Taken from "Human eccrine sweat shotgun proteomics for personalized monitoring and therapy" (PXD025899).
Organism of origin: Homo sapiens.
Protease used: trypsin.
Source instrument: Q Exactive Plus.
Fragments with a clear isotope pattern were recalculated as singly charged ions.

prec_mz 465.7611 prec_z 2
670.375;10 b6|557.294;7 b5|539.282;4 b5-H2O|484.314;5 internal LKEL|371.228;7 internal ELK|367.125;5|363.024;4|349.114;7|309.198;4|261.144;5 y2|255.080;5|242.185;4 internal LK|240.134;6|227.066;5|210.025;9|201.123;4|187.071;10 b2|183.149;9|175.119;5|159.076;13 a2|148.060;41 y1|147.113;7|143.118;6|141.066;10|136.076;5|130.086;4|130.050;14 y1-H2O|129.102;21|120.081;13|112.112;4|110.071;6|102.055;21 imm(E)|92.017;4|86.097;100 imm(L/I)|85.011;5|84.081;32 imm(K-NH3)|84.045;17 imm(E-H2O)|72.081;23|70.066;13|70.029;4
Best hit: GELKELLE
Estimated probability: 95%
Chemical formula: C41H71N9O15; Error: +0.7 ppm; Bond coverage: 4 of 7; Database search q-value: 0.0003; Organism: Homo sapiens; Neutral mass: 929.508 Da; Cleavage: one end was not made by the enzyme; Residues the ladder does not order: G1-E2, L3-E5